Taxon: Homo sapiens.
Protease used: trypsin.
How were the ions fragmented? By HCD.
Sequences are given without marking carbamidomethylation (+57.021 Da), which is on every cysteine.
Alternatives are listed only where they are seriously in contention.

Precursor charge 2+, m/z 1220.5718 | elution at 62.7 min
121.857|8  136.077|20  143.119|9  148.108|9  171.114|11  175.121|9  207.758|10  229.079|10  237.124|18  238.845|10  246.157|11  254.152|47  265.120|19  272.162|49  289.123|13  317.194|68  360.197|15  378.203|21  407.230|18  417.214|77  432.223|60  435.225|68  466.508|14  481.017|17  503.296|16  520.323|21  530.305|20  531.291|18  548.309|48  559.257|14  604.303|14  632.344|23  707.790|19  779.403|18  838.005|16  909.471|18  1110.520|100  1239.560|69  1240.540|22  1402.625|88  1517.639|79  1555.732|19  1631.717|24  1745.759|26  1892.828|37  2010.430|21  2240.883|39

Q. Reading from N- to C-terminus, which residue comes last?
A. Arginine, written R.

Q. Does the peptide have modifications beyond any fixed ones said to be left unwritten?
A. No modification to report.

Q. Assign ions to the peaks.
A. [(175.121, "y1 +R"), (246.157, "y2 +A"), (317.194, "y3 +A"), (432.223, "y4 +D"), (531.291, "y5 +V"), (632.344, "y6 +T"), (779.403, "y7 +F"), (1110.520, "y10 +SDE"), (1239.560, "y11 +E"), (1402.625, "y12 +Y"), (1517.639, "y13 +D"), (1745.759, "y15 +DL"), (1892.828, "y16 +F"), (171.114, "b2 +GI"), (272.162, "b3 +T"), (435.225, "b4 +Y"), (548.309, "b5 +L"), (254.152, "b3-H2O"), (417.214, "b4-H2O"), (530.305, "b5-H2O"), (143.119, "a2"), (407.230, "a4"), (237.124, "TY-CO internal"), (265.120, "TY internal"), (378.203, "ITY internal"), (136.077, "Imm-Y")]

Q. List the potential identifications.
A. GITYLFDLDYESDEFTVDAAR
Estimated confidence: 0.99

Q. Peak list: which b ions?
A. b2, b3, b4 and b5.

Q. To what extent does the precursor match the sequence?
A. From the calculated m/z, 1220.5632, an error of +7.1 ppm follows.

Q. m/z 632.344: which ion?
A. m/z 632.344 is identified as y6, representing the last 6 residues (TVDAAR), charge 1+.